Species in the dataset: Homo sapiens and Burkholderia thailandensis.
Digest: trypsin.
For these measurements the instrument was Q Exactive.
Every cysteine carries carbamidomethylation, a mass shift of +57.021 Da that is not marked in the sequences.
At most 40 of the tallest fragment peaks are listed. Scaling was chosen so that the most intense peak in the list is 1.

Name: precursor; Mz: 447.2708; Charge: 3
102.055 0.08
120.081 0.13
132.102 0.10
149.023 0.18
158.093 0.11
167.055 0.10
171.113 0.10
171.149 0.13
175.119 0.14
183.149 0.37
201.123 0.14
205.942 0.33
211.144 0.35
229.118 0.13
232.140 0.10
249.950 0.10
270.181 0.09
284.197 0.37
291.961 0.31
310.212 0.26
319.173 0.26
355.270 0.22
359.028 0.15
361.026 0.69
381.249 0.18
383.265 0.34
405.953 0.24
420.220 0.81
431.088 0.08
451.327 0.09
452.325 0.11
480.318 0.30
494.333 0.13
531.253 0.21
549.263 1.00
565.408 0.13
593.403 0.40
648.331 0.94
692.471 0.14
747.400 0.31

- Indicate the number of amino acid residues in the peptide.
  It has 13 residues.

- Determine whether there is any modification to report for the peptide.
  No modifications to list.

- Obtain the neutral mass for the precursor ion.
  Subtract 1.00728 from the m/z and multiply the result by 3: 1338.791 Da.

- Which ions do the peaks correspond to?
  175.119 y1
232.140 y2
319.173 y3
420.220 y4
549.263 y5
648.331 y6
747.400 y7
171.113 b2
284.197 b3
383.265 b4
480.318 b5
593.403 b6
692.471 b7
158.093 y1-NH3
531.253 y5-H2O
355.270 a4
452.325 a5
565.408 a6
183.149 internal PI-CO
201.123 internal VE-CO
211.144 internal PI
229.118 internal VE
270.181 internal GLV
310.212 internal LVP
102.055 imm E

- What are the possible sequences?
  LGLVPIVVETSGR
Estimated confidence: confident, 99%
Other possibilities: none in contention

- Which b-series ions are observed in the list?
  b2, b3, b4, b5, b6 and b7.

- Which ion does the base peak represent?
  mz=549.263; ion=y5; description=the last 5 residues (ETSGR), charge 1+

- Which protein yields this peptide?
  ATP-dependent Clp protease proteolytic subunit (clpP, Q2SWQ6, Burkholderia thailandensis), residues 14 to 26.

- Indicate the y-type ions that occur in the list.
  y1, y2, y3, y4, y5, y6 and y7.